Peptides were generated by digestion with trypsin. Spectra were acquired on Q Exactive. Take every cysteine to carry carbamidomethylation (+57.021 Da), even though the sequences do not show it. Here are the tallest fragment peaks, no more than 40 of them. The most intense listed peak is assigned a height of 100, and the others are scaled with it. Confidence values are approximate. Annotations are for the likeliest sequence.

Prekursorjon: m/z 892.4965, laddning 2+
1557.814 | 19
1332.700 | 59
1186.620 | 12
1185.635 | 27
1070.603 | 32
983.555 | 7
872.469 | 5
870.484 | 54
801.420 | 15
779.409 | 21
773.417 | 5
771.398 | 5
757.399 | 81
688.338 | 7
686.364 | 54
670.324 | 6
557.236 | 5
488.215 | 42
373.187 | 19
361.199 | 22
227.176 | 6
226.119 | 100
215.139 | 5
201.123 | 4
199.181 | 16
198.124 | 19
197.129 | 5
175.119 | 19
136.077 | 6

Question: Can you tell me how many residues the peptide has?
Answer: It contains 15 residues.

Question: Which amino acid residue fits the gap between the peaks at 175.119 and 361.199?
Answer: Observed difference: 186.080. Matching residue: tryptophan (W). Residue mass: 186.079.

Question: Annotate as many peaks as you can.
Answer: [(175.119, "y1"), (361.199, "y2"), (686.364, "y5"), (757.399, "y6"), (870.484, "y7"), (1070.603, "y9"), (1185.635, "y10"), (1332.700, "y11"), (1557.814, "y13"), (779.409, "y13++"), (227.176, "b2"), (801.420, "b7"), (199.181, "a2"), (773.417, "a7"), (197.129, "internal PV"), (198.124, "internal PQ-CO"), (201.123, "internal SL"), (226.119, "internal PQ"), (373.187, "internal PQF"), (488.215, "internal PQFD")]

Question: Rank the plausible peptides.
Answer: ILPQFDSLIAPVEWR
Match probability: 90%
Close rivals: none

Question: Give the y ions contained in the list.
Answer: y1, y2, y5, y6, y7, y9, y10, y11 and y13.

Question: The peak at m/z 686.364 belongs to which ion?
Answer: The identity of the m/z 686.364 peak is y5: the last 5 residues (PVEWR), charge 1+.

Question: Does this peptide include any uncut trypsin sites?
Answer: No, none.